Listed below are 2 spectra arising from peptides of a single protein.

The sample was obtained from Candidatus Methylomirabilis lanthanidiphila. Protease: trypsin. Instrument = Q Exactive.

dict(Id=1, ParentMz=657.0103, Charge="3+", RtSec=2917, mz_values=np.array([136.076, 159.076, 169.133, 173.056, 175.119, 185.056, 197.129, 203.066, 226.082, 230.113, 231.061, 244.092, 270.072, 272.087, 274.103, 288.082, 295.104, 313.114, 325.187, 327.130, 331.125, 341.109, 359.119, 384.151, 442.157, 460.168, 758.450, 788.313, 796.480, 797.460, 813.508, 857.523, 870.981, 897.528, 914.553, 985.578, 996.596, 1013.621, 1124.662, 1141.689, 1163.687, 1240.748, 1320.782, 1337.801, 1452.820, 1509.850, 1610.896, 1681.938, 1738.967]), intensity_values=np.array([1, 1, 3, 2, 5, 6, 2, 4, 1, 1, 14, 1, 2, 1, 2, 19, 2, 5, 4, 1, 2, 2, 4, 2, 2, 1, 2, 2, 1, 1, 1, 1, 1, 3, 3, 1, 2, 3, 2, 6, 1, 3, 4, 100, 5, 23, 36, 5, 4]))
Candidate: DDGATGDPVQVTGLALGARR, confident
Peaks accounted for: 159.076 internal-TG, 169.133 internal-PV-CO, 173.056 internal-DG, 175.119 y1, 197.129 internal-PV, 203.066 a2, 230.113 internal-GAT, 231.061 b2, 244.092 internal-DGA, 270.072 b3-H2O, 274.103 internal-TGD, 288.082 b3, 325.187 internal-PVQ, 331.125 a4, 341.109 b4-H2O, 359.119 b4, 442.157 b5-H2O, 460.168 b5, 796.480 y8-NH3, 813.508 y8, 897.528 y9-NH3, 914.553 y9, 996.596 y10-NH3, 1013.621 y10, 1124.662 y11-NH3, 1141.689 y11, 1240.748 y12, 1320.782 y13-NH3, 1337.801 y13, 1452.820 y14, 1509.850 y15, 1610.896 y16, 1681.938 y17, 1738.967 y18

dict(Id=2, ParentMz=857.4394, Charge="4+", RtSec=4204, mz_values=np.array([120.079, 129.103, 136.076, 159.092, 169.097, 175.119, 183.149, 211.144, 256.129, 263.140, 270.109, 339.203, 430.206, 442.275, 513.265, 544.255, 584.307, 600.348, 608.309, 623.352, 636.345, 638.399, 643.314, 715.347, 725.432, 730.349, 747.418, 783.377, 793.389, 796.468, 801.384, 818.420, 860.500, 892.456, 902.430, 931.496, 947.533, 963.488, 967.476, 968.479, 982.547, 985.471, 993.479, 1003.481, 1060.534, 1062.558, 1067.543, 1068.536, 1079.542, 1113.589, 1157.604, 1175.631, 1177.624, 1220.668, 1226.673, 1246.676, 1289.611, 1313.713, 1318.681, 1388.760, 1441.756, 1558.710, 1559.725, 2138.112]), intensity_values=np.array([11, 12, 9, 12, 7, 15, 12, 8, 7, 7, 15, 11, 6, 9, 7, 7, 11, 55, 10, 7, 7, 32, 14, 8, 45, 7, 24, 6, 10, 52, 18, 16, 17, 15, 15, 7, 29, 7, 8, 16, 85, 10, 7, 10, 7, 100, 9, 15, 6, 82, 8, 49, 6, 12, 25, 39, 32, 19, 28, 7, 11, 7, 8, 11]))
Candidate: RSADGGVSATTTANPGDPLQANVAIDSLFPAASVR, confident
Peaks accounted for: 120.079 imm(F), 169.097 internal-PA, 175.119 y1, 183.149 internal-PL-CO, 211.144 internal-PL, 270.109 internal-PGD, 339.203 internal-PLQ, 430.206 b4, 600.348 y6, 623.352 internal-PLQANV, 643.314 b7, 730.349 b8, 747.418 y7, 783.377 b9-H2O, 801.384 b9, 860.500 y8, 902.430 b10, 947.533 y9, 985.471 b11-H2O, 1003.481 b11, 1062.558 y10, 1175.631 y11, 1246.676 y12, 1289.611 b14, 1558.710 b17, 1559.725 b17 13C, 2138.112 y21

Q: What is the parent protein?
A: IPTL-CTERM protein sorting domain-containing protein (MELA_00855, A0A564ZIL9).

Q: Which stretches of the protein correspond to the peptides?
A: DDGATGDPVQVTGLALGARR (54-73), RSADGGVSATTTANPGDPLQANVAIDSLFPAASVR (73-107).

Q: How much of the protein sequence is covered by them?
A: Of the 316 residues in the protein, the peptides cover 54, or 17%.